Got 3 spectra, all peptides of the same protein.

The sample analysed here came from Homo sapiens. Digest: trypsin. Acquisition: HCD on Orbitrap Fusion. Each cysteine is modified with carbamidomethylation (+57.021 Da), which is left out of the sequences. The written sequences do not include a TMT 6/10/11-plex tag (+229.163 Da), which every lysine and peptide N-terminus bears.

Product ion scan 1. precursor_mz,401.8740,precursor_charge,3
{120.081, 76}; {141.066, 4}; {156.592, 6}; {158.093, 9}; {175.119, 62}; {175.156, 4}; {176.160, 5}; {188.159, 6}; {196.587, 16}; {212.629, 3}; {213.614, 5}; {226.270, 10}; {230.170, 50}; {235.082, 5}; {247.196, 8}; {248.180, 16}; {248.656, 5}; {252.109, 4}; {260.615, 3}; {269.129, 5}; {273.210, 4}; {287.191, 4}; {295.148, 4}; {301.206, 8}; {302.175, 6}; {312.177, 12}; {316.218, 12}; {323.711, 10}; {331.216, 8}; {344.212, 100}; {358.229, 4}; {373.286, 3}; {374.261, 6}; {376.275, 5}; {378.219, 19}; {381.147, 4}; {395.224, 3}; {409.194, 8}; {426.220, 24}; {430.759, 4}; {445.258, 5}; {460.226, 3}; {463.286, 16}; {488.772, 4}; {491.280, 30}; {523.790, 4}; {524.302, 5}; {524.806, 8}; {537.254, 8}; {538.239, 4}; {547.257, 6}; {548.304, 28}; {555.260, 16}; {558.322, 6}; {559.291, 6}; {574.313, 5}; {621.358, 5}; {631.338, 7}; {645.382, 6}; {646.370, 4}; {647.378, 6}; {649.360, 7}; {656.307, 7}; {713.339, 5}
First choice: NFGTENHR (prob. 99%)
Fragment assignments: 120.081 immonium F | 156.592 y2 2+ | 158.093 y1-NH3 | 175.119 y1 | 213.614 y3 2+ | 230.170 cleaved tag | 252.109 NH internal | 269.129 y4-H2O 2+ | 295.148 y2-NH3 | 312.177 y2 | 316.218 a1 | 344.212 b1 | 409.194 y3-NH3 | 426.220 y3 | 463.286 a2 | 491.280 b2 | 537.254 y4-H2O | 538.239 y4-NH3 | 548.304 b3 | 555.260 y4 | 631.338 b4-H2O | 656.307 y5 | 713.339 y6

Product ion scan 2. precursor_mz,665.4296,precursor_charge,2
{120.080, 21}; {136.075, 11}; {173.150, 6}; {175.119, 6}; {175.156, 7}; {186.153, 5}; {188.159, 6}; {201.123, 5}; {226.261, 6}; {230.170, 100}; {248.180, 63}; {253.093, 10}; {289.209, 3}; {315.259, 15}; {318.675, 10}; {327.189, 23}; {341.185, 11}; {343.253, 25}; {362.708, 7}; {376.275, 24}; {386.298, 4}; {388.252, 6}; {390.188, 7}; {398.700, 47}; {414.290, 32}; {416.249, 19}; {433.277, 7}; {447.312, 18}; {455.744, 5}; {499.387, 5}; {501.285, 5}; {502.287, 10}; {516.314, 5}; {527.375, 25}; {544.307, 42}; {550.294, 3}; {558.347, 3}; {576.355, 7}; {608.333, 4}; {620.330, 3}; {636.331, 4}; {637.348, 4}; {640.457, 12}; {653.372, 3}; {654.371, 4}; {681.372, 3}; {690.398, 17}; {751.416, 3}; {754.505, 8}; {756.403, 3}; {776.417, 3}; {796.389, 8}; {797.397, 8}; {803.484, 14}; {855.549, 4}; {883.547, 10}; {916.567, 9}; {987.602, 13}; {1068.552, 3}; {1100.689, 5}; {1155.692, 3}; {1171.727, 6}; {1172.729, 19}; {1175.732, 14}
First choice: LALLNEAK (prob. 99%)
Fragment assignments: 230.170 cleaved tag | 315.259 a1 | 343.253 b1 | 376.275 y1 | 386.298 a2 | 414.290 b2 | 447.312 y2 | 499.387 a3 | 527.375 b3 | 558.347 y3-H2O | 576.355 y3 | 640.457 b4 | 690.398 y4 | 754.505 b5 | 803.484 y5 | 855.549 a6 | 883.547 b6 | 916.567 y6 | 987.602 y7

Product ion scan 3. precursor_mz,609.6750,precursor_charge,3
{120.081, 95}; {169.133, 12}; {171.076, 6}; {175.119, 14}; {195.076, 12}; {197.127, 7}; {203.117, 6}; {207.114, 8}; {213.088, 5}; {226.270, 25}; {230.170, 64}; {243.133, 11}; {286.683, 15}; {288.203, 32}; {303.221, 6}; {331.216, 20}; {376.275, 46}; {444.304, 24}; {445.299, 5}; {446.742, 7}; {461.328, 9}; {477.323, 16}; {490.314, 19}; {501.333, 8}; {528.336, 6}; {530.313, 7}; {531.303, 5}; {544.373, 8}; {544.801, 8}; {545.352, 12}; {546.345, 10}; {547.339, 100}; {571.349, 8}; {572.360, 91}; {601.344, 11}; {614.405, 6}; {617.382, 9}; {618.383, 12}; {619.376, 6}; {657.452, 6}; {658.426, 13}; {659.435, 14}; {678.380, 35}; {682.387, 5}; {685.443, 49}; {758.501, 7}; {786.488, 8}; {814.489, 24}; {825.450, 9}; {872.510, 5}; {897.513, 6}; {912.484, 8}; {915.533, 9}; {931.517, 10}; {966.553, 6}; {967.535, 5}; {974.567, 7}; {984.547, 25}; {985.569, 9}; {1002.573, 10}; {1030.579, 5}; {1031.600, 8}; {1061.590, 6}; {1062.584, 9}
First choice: TLQLETSFMGNK (prob. 99%)
Fragment assignments: 120.081 immonium F | 230.170 cleaved tag | 243.133 LE internal | 303.221 a1 | 331.216 b1 | 376.275 y1 | 444.304 b2 | 490.314 y2 | 530.313 y3-NH3 | 544.373 a3 | 547.339 y3 | 572.360 b3 | 657.452 a4 | 678.380 y4 | 685.443 b4 | 786.488 a5 | 814.489 b5 | 825.450 y5 | 897.513 b6-H2O | 912.484 y6 | 915.533 b6 | 974.567 a7 | 984.547 b7-H2O | 1002.573 b7

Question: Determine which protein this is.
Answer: Rapamycin-insensitive companion of mTOR (RICTOR, Q6R327).